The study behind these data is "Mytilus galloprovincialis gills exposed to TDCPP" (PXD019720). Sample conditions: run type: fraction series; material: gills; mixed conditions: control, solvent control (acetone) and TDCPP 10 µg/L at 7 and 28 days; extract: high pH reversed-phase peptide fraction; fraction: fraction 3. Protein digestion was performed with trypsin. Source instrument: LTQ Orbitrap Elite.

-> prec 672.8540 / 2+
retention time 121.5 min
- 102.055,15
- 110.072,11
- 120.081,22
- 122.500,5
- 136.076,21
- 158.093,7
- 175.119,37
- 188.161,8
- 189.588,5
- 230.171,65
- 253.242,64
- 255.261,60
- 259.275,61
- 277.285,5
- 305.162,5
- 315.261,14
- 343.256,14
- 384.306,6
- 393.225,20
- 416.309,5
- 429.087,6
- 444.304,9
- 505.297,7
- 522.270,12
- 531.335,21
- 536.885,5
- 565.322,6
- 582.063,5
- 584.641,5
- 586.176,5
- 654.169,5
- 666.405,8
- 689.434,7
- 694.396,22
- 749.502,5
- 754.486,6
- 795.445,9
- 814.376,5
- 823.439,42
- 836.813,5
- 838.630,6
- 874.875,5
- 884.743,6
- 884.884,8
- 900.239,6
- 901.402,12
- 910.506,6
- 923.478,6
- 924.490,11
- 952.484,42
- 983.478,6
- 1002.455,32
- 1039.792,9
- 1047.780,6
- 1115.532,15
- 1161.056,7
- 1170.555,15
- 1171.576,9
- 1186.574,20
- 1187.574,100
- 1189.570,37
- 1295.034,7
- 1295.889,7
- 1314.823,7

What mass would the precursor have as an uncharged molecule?
The m/z less the proton mass (1.00728), all multiplied by 2, is 1343.693 Da.

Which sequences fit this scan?
(tmt)-ITSYEEAFR
Match confidence: 0.99
Alternative assignments: none close

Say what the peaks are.
m/z 102.055: imm E
m/z 120.081: imm F
m/z 136.076: imm Y
m/z 158.093: y(1)-NH3
m/z 175.119: y(1)
m/z 230.171: cleaved tag
m/z 305.162: y(2)-NH3
m/z 315.261: a(1)
m/z 343.256: b(1)
m/z 393.225: y(3)
m/z 416.309: a(2)
m/z 444.304: b(2)
m/z 522.270: y(4)
m/z 531.335: b(3)
m/z 666.405: a(4)
m/z 694.396: b(4)
m/z 795.445: a(5)
m/z 814.376: y(6)
m/z 823.439: b(5)
m/z 901.402: y(7)
m/z 924.490: a(6)
m/z 952.484: b(6)
m/z 1002.455: y(8)

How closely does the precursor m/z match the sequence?
The expected m/z is 672.8535, making the error +0.8 ppm.